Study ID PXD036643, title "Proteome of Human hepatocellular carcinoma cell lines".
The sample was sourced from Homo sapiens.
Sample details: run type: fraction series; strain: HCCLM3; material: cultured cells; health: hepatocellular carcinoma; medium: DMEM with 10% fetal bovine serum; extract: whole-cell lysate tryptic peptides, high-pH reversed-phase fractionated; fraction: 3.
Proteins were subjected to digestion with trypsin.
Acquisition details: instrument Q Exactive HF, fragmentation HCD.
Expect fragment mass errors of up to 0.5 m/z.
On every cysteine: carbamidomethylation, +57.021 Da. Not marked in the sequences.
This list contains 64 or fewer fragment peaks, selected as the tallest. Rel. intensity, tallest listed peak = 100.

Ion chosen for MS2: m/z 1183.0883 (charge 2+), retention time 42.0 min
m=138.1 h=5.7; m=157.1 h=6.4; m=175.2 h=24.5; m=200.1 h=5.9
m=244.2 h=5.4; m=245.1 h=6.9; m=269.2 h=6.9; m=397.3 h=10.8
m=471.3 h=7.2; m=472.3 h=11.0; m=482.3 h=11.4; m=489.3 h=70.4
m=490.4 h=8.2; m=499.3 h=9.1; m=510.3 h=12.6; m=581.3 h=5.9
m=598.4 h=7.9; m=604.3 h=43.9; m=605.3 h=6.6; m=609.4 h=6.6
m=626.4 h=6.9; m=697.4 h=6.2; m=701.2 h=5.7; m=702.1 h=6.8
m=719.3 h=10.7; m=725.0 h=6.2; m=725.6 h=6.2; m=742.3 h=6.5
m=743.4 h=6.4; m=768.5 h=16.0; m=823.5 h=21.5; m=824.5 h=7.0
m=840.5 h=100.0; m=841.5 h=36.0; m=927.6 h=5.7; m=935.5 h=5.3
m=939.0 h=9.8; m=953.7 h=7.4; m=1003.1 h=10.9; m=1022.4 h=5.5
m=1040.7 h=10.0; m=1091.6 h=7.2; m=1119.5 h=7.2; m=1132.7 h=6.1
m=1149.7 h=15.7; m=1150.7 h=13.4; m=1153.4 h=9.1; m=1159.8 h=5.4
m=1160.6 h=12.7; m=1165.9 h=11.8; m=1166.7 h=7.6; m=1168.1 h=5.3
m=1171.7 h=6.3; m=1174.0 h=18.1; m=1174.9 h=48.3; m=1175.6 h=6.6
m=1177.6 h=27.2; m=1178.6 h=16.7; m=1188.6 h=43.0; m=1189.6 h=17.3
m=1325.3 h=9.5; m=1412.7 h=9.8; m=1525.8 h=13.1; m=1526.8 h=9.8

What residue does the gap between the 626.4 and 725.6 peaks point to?
Measured gap 99.2 versus residue mass 99.1: a match to valine (V).

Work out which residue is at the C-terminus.
Arginine (R)

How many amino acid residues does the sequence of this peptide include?
It contains 21 residues.

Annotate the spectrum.
y1 +R 175.2
y4 +QVS 489.3
y5 +D 604.3
y6 +D 719.3
y8 +SE 935.5
y10 +GV 1091.6
y11 +P 1188.6
y13 +SH 1412.7
y14 +L 1525.8
b5 626.4
b6 +V 725.6
b7 +D 840.5
b8 +L 953.7
b10 +SH 1177.6
b17²⁺ 939.0
b18²⁺ +Q 1003.1
y1-H2O 157.1
y2-H2O 244.2
y2-NH3 245.1
y4-H2O 471.3
y4-NH3 472.3
y11-NH3 1171.7
b2-NH3 269.2
b3-NH3 397.3
b4-NH3 510.3
b5-NH3 609.4
b7-NH3 823.5
b9-H2O 1022.4
b10-NH3 1160.6
a4 499.3
a5 598.4
a6 697.4
a10 1149.7
b9 or y19²⁺ 1040.7
prec-H2O²⁺ 1174.0
y4+i 490.4
y5+i 605.3
b7-NH3+i 824.5
b7+i 841.5
b10+i 1178.6
y11+i 1189.6
y14+i 1526.8

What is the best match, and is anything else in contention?
1. REQIVVDLSHPGVSEDDQVSR (99%)

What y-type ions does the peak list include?
y1, y4, y5, y6, y8, y10, y11, y13 and y14.

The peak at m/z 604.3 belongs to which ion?
For m/z 604.3, the assignment is y5: the last 5 residues (DQVSR), charge 1+.

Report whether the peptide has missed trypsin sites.
Count: 1. Location: after R1.

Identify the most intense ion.
m/z 840.5 is due to b7, that is, the first 7 residues (REQIVVD), charge 1+.